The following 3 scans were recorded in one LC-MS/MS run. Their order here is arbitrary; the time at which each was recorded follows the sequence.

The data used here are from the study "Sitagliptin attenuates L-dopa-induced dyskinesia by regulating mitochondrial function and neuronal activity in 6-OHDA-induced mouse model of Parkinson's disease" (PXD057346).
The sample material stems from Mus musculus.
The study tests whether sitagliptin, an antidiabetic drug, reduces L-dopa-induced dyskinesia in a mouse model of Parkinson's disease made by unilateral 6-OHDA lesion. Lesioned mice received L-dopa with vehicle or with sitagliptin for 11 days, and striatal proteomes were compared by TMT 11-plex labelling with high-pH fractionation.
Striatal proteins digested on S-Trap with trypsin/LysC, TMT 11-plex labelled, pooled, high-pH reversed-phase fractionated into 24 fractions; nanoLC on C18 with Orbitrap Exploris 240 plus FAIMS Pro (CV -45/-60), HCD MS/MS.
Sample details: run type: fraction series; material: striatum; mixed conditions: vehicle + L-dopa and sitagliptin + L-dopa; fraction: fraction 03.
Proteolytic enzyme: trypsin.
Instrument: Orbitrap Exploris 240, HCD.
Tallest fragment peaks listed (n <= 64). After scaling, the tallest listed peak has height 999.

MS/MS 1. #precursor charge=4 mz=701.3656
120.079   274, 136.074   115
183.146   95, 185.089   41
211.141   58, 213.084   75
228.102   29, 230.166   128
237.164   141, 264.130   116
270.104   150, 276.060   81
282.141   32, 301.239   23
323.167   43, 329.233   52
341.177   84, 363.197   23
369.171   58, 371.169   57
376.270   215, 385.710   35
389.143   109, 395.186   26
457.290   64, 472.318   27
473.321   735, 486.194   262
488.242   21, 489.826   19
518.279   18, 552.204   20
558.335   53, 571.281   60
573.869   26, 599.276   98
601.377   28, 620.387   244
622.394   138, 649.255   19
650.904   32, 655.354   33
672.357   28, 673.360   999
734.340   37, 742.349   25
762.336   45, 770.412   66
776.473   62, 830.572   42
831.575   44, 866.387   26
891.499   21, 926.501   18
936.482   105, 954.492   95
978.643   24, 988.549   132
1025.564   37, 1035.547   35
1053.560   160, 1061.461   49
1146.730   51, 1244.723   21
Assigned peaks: b4 = 673.360; y2 = 473.321; imm(F) = 120.079; int(PIC[+57.0215]D) = 486.194; y3 = 620.387; y1 = 376.270; b8 = 1053.560; int(PN[+0.9840]G) = 270.104; y2²⁺ = 237.164; y7 = 988.549; tag ion = 230.166; int(PPS-H2O) = 264.130; imm(Y) = 136.074; int(IC[+57.0215]D) = 389.143; b7-H2O = 936.482; int(PIC[+57.0215]DL) = 599.276; int(PI-CO) = 183.146; b7 = 954.492; int(C[+57.0215]D) = 276.060; int(DP) = 213.084; b5 = 770.412; b2 = 457.290; y5 = 776.473; int(PI) = 211.141; int(PN[+0.9840]GV) = 369.171; int(PIC[+57.0215]) = 371.169; b3 = 558.335; b1 = 329.233; int(PIC[+57.0215]DLY) = 762.336; int(PS) = 185.089; a8 = 1025.564; b8-H2O = 1035.547; b4-H2O = 655.354; int(PPS) = 282.141; a1 = 301.239; y6 = 891.499; int(C[+57.0215]DLY) = 552.204; a7 = 926.501
Plausible peptides:
1. [+229.1629]-VQTDPPSVPIC[+57.0215]DLYPN[+0.9840]GVFPK[+229.1629] | secure
Elution time: 103.7 minutes

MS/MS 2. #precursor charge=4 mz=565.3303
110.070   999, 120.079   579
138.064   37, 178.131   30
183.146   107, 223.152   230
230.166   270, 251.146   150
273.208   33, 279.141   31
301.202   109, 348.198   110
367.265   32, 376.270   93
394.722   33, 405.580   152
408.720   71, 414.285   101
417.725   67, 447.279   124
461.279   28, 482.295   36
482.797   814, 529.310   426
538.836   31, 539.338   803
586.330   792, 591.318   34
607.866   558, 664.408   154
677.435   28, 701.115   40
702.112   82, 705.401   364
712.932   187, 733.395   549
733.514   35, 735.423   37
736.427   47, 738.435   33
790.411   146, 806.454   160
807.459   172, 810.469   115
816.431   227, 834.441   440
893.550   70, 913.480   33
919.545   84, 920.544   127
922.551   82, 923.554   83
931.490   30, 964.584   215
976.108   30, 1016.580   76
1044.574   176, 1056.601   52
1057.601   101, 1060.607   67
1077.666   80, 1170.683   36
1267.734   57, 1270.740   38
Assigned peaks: imm(H) = 110.070; y4²⁺ = 482.797; y5²⁺ = 539.338; b4 = 586.330; imm(F) = 120.079; y6²⁺ = 607.866; b5 = 733.395; b6 = 834.441; b3 = 529.310; a5 = 705.401; tag ion = 230.166; int(LH-CO) = 223.152; b6-H2O = 816.431; y4 = 964.584; y8²⁺ = 712.932; b8 = 1044.574; y7²⁺ = 664.408; y6³⁺ = 405.580; int(LH) = 251.146; y3²⁺ = 447.279; int(PLH) = 348.198; b1 = 301.202; b2 = 414.285; y1 = 376.270; y5 = 1077.666; a8 = 1016.580; y3 = 893.550; y2 = 733.514; b9²⁺ = 591.318; b7-H2O = 913.480; a1 = 273.208; y2²⁺ = 367.265; b7 = 931.490; int(PLHI) = 461.279
Plausible peptides:
1. [+229.1629]-ALN[+0.9840]GFTPLHIAC[+57.0215]K[+229.1629]K[+229.1629] | secure
Elution time: 64.7 minutes

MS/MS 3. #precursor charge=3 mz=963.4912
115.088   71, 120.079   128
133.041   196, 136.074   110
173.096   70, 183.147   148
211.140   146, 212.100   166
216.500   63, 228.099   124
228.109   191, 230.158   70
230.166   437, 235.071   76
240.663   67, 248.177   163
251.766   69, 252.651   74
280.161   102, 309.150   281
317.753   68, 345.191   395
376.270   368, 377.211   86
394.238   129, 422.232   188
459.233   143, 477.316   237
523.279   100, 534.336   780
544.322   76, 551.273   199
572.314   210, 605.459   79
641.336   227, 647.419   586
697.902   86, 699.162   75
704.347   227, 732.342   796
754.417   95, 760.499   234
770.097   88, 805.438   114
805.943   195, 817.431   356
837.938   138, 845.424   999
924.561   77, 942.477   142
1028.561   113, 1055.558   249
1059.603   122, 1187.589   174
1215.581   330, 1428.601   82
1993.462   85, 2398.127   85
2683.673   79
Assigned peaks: b5 = 845.424; b4 = 732.342; y3 = 534.336; y4 = 647.419; tag ion = 230.166; b1 = 345.191; y1 = 376.270; a5 = 817.431; b8 = 1215.581; int(PPN) = 309.150; b7 = 1055.558; y2 = 477.316; y5 = 760.499; a4 = 704.347; b3 = 572.314; int(PPNIE) = 551.273; imm(C(cam)) = 133.041; int(PPNI) = 422.232; a8 = 1187.589; int(PN) = 212.100; int(LP-CO) = 183.147; int(LP) = 211.140; b2 = 459.233; b6 = 942.477; y8-CH4SO = 1059.603; int(SM[+15.9949]) = 235.071; a3 = 544.322; y2-H2O²⁺ = 230.158
Plausible peptides:
1. [+229.1629]-N[+0.9840]NLC[+57.0215]LPIC[+57.0215]PPNIESM[+15.9949]EILGTK[+229.1629] | probable
Elution time: 107.8 minutes